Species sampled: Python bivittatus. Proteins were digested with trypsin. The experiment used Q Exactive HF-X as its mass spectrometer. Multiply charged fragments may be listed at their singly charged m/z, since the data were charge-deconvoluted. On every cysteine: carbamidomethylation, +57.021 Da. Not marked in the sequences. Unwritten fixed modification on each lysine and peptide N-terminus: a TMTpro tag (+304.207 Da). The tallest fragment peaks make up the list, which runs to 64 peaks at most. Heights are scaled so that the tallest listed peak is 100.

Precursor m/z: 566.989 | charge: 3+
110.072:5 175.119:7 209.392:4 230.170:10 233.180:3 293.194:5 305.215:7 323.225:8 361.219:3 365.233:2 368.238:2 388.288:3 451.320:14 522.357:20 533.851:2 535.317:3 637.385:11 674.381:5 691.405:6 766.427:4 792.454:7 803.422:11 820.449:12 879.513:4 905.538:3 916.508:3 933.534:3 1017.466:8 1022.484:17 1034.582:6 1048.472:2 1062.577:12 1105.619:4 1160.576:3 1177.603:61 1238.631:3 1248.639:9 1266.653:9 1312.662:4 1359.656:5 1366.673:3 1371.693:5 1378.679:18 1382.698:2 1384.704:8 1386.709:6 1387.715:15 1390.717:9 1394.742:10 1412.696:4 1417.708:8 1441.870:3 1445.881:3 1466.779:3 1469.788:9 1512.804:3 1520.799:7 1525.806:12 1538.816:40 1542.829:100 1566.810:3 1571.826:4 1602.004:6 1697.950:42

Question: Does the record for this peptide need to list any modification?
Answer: No, there is none to report.

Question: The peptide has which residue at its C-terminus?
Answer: Residue: lysine (K).

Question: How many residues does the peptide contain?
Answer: Number of residues: 9.

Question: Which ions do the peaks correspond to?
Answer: tag ion at 305.215, y1+ at 451.320, y2+ at 522.357, y3+ at 637.385, b3-NH3+ at 674.381, b3+ at 691.405, y4+ at 766.427, a4+ at 792.454, b4-NH3+ at 803.422, b4+ at 820.449, y5+ at 879.513, a5+ at 905.538, b5-NH3+ at 916.508, b5+ at 933.534, a6+ at 1034.582, b6+ at 1062.577, b7-NH3+ at 1160.576, b7+ at 1177.603, b8+ at 1248.639

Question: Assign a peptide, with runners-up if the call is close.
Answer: RTEELEDAK
Reliability: confident

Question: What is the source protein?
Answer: Myosin heavy chain, cardiac muscle isoform isoform X3 (LOC103050634, A0A9F2QWV4), residues 1472 to 1480.

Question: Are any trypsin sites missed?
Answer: 1, after R1.

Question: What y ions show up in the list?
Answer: y1, y2, y3, y4 and y5.

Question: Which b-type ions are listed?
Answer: b3, b4, b5, b6, b7 and b8.